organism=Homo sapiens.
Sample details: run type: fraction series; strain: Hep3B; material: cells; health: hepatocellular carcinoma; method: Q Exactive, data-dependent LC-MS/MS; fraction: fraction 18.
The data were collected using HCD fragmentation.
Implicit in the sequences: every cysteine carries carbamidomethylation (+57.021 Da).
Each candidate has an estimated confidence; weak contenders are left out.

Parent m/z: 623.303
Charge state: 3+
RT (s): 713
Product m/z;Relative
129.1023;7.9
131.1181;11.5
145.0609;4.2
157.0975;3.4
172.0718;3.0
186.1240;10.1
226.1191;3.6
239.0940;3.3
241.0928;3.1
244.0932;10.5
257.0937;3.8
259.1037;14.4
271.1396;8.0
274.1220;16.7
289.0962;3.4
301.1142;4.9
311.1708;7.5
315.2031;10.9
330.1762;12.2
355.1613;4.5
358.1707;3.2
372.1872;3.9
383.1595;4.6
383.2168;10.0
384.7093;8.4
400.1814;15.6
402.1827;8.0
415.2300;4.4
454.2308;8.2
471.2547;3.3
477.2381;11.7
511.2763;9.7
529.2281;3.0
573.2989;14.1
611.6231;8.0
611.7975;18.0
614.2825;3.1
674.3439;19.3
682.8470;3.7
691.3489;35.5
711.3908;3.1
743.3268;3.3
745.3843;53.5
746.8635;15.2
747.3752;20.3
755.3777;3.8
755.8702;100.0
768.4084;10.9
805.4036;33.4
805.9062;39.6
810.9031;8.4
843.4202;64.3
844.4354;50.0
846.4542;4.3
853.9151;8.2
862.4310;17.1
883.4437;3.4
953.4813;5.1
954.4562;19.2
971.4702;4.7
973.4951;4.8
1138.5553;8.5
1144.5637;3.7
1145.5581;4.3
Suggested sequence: GSNVESRPASDGSLQHAR (0.99)
Mods: none; Elemental formula: C74H122N28O29; Calculated monoisotopic mass: 1866.8933 Da; Matched intensity: 41%; Source protein: Histone-lysine N-methyltransferase MECOM (MECOM, Q03112); Location: 802-819; Taxon: Homo sapiens; Neutral mass: 1866.887 Da; Order taken from the database: G1-S2, S6-R7, P8-S10, S13-L14, H16-R18
Peak labels:
- y3, 383.22
- y4, 511.28
- y6, 711.39
- y7, 768.41
- y7(2+), 384.71
- y8, 883.44
- y11, 1138.56
- y13(2+), 691.35
- y14(2+), 755.87
- y15(2+), 805.40
- y16(2+), 862.43
- b2, 145.06
- b3, 259.10
- b4, 358.17
- y13-NH3(2+), 682.85
- y14-H2O(2+), 746.86
- y16-NH3(2+), 853.92
- b3-H2O, 241.09
- a4, 330.18
- y15(2+) M+1, 805.91